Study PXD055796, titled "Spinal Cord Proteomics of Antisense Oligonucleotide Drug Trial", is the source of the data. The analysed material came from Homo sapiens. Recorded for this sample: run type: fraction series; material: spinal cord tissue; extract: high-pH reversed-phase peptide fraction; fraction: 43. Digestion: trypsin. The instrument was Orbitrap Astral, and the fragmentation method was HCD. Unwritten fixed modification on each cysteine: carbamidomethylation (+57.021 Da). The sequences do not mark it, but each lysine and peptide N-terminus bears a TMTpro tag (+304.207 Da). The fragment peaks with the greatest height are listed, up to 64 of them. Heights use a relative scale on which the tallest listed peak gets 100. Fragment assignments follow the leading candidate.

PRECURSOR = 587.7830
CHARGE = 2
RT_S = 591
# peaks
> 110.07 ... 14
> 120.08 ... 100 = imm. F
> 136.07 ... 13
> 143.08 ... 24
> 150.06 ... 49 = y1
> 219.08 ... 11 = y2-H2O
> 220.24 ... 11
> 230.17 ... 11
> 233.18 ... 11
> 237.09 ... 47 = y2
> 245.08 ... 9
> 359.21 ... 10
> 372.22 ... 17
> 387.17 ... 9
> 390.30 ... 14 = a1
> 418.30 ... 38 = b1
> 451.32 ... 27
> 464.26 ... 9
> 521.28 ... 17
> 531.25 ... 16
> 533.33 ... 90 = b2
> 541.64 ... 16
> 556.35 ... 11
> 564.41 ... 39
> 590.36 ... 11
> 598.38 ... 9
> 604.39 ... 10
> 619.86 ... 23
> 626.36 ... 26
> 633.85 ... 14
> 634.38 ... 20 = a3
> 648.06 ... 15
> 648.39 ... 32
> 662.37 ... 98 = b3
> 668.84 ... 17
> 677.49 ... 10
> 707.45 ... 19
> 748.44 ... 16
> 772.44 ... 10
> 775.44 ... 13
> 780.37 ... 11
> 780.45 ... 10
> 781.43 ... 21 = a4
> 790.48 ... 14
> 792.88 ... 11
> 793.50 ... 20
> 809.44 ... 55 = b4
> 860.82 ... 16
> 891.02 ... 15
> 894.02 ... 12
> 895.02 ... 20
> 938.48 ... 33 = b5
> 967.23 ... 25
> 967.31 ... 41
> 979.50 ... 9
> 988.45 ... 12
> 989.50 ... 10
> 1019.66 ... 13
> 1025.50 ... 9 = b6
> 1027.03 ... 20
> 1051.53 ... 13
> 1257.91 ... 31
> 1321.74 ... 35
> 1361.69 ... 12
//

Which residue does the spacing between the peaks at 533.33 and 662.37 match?
A residue mass of 129.04, that of glutamate (E), matches the observed gap of 129.04.

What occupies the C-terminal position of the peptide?
That is methionine (M).

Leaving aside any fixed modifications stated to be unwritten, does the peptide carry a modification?
No, none.

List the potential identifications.
IDEFESM - very high, 98%

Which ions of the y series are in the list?
y1 and y2.

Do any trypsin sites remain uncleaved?
No site was missed.

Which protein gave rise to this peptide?
Ermin (ERMN, Q8TAM6), residues 275 to 281 (other genes whose proteins hold it: 1).

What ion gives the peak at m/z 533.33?
Ion b2 is the peak at m/z 533.33: the first 2 residues (ID), charge 1+.